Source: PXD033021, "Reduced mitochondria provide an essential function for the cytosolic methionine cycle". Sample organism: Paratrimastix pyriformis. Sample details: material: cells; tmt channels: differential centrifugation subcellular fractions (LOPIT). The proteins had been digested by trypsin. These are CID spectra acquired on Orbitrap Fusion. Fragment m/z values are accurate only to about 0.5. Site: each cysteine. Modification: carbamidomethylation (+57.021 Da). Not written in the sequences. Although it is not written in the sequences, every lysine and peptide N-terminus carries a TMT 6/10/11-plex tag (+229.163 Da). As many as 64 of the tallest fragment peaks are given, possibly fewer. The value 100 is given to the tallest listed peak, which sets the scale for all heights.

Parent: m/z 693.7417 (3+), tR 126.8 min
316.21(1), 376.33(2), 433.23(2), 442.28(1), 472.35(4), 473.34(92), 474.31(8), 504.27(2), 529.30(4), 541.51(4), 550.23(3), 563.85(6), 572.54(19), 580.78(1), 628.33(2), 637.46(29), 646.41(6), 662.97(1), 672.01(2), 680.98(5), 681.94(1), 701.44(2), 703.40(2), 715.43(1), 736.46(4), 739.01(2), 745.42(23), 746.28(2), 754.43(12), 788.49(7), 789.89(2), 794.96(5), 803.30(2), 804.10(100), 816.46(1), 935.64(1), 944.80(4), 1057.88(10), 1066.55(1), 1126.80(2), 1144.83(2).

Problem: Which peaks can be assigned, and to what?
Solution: 376.33 y1 | 473.34 y2 | 572.54 y3 | 701.44 y4 | 788.49 y5 | 541.51 b3 | 628.33 b4 | 944.80 b8 | 1057.88 b9 | 529.30 b9++ | 1144.83 b10 | 646.41 b11++ | 754.43 b13++ | 804.10 b14++ | 563.85 b10-H2O++ | 637.46 b11-H2O++ | 680.98 b12-H2O++ | 745.42 b13-H2O++ | 794.96 b14-H2O++ | 474.31 y2 M+1

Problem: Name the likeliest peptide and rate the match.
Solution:
- IVVSSTGALSFSEVPK, 0.99